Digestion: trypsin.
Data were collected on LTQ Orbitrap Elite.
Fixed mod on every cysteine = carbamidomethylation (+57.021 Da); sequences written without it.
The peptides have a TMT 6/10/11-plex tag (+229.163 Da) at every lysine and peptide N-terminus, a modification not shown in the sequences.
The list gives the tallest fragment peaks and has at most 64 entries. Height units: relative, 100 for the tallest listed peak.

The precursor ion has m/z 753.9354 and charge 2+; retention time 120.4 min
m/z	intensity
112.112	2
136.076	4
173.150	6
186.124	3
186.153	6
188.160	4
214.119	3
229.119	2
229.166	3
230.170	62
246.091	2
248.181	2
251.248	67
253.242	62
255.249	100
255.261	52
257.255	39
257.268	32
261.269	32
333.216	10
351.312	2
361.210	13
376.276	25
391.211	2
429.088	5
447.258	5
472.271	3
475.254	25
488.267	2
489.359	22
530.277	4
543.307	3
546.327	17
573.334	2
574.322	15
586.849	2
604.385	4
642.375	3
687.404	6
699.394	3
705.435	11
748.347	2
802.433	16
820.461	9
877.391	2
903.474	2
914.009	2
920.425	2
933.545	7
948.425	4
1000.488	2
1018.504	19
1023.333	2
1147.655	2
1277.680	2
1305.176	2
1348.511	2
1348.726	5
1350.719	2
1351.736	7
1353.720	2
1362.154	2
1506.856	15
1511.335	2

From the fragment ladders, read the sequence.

Precursor m/z 753.9354, charge 2+, neutral mass 1505.856 Da.

y-ion ladder, read starting at the C-terminus, from H2O plus a proton (19.018):
y1 376.276: +357.258 = K(+229.16)
y2 489.359: +113.083 = L/I
y3 604.385: +115.026 = D
y4 705.435: +101.050 = T
y5 820.461: +115.026 = D
y6 933.545: +113.084 = L/I
Remaining mass between the last y ion and MH+: 573.32 = an unresolved gap

b series (read from the N-terminus; start 1.007, a proton):
b1 361.210: +360.203 = M with the terminal +229.16
b2 475.254: +114.044 = N
b3 574.322: +99.068 = V
b4 687.404: +113.082 = L/I
b5 802.433: +115.029 = D
b6 903.474: +101.041 = T
b7 1018.504: +115.030 = D
MH+ less water exceeds the last b ion by 470.35, corresponding to a gap consistent with K(+229.16) + L/I

The matched peptide is MNVLDTDIK, calculated mass 1505.853 Da. Telling L from I takes more than these masses.

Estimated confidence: secure, 99%
Fragment ions: 230.170 [intact tag], 333.216 [a1], 361.210 [b1], 376.276 [y1], 447.258 [a2], 475.254 [b2], 489.359 [y2], 546.327 [a3], 574.322 [b3], 604.385 [y3], 687.404 [b4], 705.435 [y4], 802.433 [b5], 820.461 [y5], 903.474 [b6], 933.545 [y6], 1000.488 [b7-H2O], 1018.504 [b7], 1506.856 [p]
Probable co-eluting peptide: GQDMSEAVNICTSNFK (3+), giving 530.277 [b3], 748.347 [b5], 877.391 [b6], 948.425 [b7]